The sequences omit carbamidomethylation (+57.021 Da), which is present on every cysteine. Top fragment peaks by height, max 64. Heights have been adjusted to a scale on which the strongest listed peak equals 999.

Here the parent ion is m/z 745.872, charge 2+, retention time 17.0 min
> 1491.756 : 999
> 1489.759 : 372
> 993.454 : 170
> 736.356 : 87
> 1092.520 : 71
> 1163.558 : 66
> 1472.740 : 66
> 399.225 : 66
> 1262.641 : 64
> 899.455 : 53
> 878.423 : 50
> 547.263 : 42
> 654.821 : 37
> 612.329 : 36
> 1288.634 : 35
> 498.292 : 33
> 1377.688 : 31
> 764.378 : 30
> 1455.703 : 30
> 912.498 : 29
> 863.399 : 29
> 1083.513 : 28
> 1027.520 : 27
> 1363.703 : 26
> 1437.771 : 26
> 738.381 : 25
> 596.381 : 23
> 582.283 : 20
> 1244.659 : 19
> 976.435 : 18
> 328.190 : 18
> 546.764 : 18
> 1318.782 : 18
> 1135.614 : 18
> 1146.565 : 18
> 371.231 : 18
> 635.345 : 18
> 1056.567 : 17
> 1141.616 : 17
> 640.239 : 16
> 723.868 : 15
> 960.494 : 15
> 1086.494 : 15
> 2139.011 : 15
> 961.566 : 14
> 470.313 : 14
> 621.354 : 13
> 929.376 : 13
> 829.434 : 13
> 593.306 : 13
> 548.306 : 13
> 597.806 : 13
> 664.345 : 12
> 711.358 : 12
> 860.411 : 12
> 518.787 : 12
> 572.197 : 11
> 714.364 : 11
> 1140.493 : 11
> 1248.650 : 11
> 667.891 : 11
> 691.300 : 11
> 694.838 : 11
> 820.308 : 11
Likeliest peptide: LDVAVDNESTNSVK (99%)
PTMs: none; Chemical formula: C61H103N17O26; Intensity explained: 22%; Cleavages seen: 8 of 13; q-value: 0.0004; Measured neutral mass: 1489.729 Da; Order not fixed by the main ion series: L1-D2, T10-K14
Assignments: 328.190: b3+ | 371.231: a4+ | 399.225: b4+ | 498.292: b5+ | 546.764: y10++ | 548.306: y5+ | 582.283: y11++ | 635.345: y6+ | 764.378: y7+ | 860.411: y8-H2O+ | 878.423: y8+ | 976.435: y9-NH3+ | 993.454: y9+ | 1092.520: y10+ | 1163.558: y11+ | 1262.641: y12+

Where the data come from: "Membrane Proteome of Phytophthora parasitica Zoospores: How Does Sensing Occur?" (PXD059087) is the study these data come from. Sample origin: Phytophthora nicotianae. Digestion of the proteins employed trypsin. Note that the instrument was timsTOF Pro.